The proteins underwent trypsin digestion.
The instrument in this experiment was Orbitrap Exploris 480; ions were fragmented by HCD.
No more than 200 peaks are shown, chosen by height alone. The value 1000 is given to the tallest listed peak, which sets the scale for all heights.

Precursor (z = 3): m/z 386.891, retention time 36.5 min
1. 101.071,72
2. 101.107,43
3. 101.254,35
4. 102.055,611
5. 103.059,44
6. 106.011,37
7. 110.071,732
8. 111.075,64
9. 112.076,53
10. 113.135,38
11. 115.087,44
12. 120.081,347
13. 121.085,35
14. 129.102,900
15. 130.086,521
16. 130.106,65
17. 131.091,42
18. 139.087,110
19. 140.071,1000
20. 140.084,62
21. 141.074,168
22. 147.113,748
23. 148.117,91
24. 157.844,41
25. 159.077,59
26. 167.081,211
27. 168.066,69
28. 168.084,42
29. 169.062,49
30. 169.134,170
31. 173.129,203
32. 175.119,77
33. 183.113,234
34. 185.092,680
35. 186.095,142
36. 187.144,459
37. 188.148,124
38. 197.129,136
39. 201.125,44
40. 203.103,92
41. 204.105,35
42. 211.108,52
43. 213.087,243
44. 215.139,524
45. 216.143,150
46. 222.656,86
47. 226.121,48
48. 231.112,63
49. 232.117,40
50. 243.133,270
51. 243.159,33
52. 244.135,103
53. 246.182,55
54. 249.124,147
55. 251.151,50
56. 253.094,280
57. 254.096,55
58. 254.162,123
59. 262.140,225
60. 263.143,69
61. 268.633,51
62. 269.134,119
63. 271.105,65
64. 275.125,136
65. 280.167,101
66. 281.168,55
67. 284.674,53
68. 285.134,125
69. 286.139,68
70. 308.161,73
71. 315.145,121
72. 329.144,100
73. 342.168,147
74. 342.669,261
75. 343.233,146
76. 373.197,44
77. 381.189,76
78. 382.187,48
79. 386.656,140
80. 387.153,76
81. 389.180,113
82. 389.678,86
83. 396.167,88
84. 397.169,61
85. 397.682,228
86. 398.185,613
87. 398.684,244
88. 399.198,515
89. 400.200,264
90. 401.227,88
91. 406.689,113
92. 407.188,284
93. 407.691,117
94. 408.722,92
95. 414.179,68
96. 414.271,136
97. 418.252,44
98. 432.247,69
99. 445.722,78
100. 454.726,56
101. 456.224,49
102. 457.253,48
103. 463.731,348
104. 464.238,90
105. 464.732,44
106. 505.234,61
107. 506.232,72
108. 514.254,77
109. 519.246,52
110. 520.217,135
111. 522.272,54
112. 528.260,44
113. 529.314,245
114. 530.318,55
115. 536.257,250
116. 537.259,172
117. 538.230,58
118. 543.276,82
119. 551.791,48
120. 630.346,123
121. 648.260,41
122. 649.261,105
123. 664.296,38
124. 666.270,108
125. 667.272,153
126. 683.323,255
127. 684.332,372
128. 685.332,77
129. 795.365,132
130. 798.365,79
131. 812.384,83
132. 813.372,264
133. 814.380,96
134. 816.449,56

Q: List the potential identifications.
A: RPFKTDAPVK
How sure: almost certain
Other candidates: none found

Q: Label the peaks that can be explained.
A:
immonium K: 101.107
immonium F: 120.081
immonium F M+1: 121.085
y1-H2O: 129.102
y1-NH3: 130.086
y1-H2O M+1: 130.106
y1-NH3 M+1: 131.091
y1: 147.113
y1 M+1: 148.117
y2: 246.182
b2: 254.162
y3: 343.233
b6²⁺: 373.197
b3: 401.227
b7²⁺: 408.722
y4: 414.271
b8²⁺: 457.253
y6: 630.346
b7: 816.449

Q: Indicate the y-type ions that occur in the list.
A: y1, y2, y3, y4 and y6.

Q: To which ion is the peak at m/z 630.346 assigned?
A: mz=630.346; ion=y6; description=the last 6 residues (TDAPVK), charge 1+

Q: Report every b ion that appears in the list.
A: b2, b3, b6, b7 and b8.

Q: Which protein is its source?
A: Translation initiation factor IF-3 (infC, B5ZXR7, Rhizobium leguminosarum), residues 3 to 12 (other genes whose proteins hold it: 1).